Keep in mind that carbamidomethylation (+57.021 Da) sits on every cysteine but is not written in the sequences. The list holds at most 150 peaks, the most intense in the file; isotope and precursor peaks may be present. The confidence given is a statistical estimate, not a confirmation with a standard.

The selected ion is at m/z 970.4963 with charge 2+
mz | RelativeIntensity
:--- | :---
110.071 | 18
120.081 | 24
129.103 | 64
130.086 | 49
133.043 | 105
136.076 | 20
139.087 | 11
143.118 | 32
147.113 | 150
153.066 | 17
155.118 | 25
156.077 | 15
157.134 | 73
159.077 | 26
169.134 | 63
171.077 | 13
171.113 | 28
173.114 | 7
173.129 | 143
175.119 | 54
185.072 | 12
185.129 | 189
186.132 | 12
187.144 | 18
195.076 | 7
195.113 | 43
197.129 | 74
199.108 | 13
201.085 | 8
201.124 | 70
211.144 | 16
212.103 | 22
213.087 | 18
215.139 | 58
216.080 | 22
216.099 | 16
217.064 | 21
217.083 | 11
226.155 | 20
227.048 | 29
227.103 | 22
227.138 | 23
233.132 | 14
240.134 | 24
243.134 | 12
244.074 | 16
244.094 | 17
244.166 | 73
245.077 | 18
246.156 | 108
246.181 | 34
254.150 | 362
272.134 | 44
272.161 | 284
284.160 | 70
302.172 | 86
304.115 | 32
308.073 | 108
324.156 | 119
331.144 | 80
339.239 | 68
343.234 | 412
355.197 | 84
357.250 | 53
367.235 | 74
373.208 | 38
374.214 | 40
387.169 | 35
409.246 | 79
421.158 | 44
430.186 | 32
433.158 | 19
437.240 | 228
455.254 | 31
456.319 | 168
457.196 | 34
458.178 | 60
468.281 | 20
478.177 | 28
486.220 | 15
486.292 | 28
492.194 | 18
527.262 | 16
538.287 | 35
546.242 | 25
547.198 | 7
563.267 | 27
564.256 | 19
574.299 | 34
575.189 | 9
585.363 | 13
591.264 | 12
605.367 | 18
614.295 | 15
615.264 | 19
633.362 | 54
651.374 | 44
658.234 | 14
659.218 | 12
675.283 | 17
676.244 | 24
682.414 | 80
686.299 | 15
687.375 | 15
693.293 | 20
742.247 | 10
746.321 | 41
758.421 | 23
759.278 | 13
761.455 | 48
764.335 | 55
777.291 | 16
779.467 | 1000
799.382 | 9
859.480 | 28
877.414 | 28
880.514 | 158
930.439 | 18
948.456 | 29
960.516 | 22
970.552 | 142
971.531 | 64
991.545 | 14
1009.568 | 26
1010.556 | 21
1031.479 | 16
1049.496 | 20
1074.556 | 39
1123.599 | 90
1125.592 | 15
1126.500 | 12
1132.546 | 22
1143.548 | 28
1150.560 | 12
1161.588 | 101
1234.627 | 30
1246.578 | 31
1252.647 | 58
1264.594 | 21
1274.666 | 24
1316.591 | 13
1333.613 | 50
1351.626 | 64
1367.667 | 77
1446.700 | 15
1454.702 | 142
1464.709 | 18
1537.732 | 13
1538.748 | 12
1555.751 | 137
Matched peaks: y7 779.467, y3 343.234, b3-H2O 254.150, b3 272.161, internal-PPEL 437.240, b2 185.129, y4 456.319, y8 880.514, y1 147.113, internal-SI-CO 173.129, y13 1454.702, y14 1555.751, internal-PPE 324.156, y10 1123.599, internal-SIT 302.172, y6 682.414, y12 1367.667, b4-H2O 367.235, internal-PV 197.129, a2 157.134, a3 244.166, internal-SI 201.124, internal-SIT-H2O 284.160, y1-H2O 129.103, internal-PV-CO 169.134, y11 1252.647, internal-IT 215.139, internal-PPELPV 633.362, y1-NH3 130.086, y7-H2O 761.455, internal-PP 195.113, internal-ASIT 373.208, y2 246.181, internal-TSD 304.115, y11-H2O 1234.627, b5 486.292, internal-TP-CO 171.113, internal-AS 159.077, internal-PE 227.103, b5-H2O 468.281, internal-TSDE 433.158, internal-IT-CO 187.144, internal-DE 245.077, internal-EN 244.094, internal-EN-CO 216.099, internal-LP 211.144, y9-H2O 991.545, y5 585.363, y14-H2O 1537.732, internal-TP 199.108, b2+i 186.132, internal-EL 243.134, y14-H2O+i 1538.748, internal-DE-CO 217.083, b8-H2O 799.382
Candidates, best first: {"LASITSDENETPPELPVK": "99%"}
Mods: none | Molecular formula: C84H138N20O32 | Theoretical neutral mass: 1938.9786 Da | Error: -0.3 ppm | Intensity explained: 64% | Bond coverage: 15 of 17 | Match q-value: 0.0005

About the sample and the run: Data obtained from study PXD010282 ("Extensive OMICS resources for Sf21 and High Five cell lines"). Organisms in this study: Spodoptera frugiperda and Trichoplusia ni. Sample conditions: strain: Sf21; material: cells; extract: tryptic peptides, high pH reversed-phase prefractionated; method: MaxQuant Andromeda peak list, HCD FTMS. The digest was prepared with trypsin. Fragments with a clear isotope pattern were recalculated as singly charged ions.